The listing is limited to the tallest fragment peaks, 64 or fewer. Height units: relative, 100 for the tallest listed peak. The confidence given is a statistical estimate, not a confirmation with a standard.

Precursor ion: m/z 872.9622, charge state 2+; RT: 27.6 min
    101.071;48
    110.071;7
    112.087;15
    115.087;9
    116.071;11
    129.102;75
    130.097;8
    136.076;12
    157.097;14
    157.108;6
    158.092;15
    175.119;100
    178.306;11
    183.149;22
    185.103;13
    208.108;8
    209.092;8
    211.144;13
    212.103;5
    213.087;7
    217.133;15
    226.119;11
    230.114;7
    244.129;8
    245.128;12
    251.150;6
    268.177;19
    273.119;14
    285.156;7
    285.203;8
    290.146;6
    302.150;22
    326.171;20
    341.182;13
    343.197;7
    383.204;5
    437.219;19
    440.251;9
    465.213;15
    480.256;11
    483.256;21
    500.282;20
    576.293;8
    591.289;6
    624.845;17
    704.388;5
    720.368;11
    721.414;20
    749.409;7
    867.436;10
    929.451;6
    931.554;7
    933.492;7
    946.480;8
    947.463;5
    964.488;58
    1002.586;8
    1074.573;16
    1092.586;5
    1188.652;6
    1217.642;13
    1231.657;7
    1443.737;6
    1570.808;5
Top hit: GVQPDKRPFGYPLDR [0.99]
Modifications: none
Formula: C79H121N23O22
Error: +2.4 ppm
Intensity explained: 70%
Cleavages seen: 9 of 14
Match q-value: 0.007
Measured neutral mass: 1743.910 Da
Assigned peaks: y1 (175.12) | a2 (129.10) | y8 (964.49) | imm. Q (101.07) | int(PL-28) (183.15) | int(PFG) (302.15) | y4-17 (483.26) | int(PLD) (326.17) | y4 (500.28) | y10^2+ (624.85) | imm. R-17 (112.09) | y1-17 (158.09) | int(PFGY) (465.21) | int(PF-28) (217.13) | y2-17 (273.12) | b2 (157.10) | int(PDK) (341.18) | int(PL) (211.14) | imm. Y (136.08) | int(PF) (245.13) | int(QP) (226.12) | y6 (720.37) | y7 (867.44) | int(KR) (285.20) | y8-18 (946.48) | int(DK) (244.13) | int(PD) (213.09) | b3 (285.16) | y10-17 (1231.66) | y2 (290.15) | y1-18 (157.11) | y12-17 (1443.74) | y8-17 (947.46) | b14 (1570.81)

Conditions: The material is from Scylla paramamosain. Label-free proteomics of mud crab gills to study responses to low (5 ppt) and high (33 ppt) salinity compared with 25 ppt control, after 6 hours and 10 days of exposure. Three individuals per group were sampled. Peptides were produced with trypsin as the protease. These are HCD spectra acquired on Orbitrap Fusion Lumos.